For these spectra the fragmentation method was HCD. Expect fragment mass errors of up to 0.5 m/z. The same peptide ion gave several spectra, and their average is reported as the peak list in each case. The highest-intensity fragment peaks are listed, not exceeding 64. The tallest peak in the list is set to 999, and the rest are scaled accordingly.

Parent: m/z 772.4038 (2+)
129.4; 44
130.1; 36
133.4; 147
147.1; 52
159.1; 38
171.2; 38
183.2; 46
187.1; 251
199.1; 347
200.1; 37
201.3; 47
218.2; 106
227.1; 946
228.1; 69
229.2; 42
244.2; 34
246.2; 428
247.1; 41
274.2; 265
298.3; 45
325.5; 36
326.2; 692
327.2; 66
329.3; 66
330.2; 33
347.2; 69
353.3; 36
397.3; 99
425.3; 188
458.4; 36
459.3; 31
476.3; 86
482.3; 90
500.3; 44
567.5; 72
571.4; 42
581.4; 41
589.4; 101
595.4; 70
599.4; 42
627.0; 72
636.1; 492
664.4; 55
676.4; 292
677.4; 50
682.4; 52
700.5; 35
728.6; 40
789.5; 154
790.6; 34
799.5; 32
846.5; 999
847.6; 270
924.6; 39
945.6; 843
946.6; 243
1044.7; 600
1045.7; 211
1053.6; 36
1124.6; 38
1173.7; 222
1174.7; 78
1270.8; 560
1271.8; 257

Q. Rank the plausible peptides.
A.
  SWPEVVGLSLEEAK, almost certain, 99%

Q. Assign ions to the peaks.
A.
130.1 → y1-NH3
147.1 → y1
159.1 → immonium W
201.3 → y2-NH3
218.2 → y2
246.2 → a2
274.2 → b2
329.3 → y3-H2O
347.2 → y3
353.3 → b3-H2O
458.4 → y4-H2O
476.3 → y4
482.3 → b4-H2O
500.3 → b4
581.4 → b5-H2O
589.4 → y5
599.4 → b5
636.1 → y12^2
676.4 → y6
677.4 → y6 isotope
789.5 → y7
790.6 → y7 isotope
846.5 → y8
847.6 → y8 isotope
945.6 → y9
946.6 → y9 isotope
1044.7 → y10
1045.7 → y10 isotope
1173.7 → y11
1174.7 → y11 isotope
1270.8 → y12
1271.8 → y12 isotope

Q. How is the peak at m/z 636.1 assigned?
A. m/z 636.1 is y12^2: the last 12 residues (PEVVGLSLEEAK), charge 2+.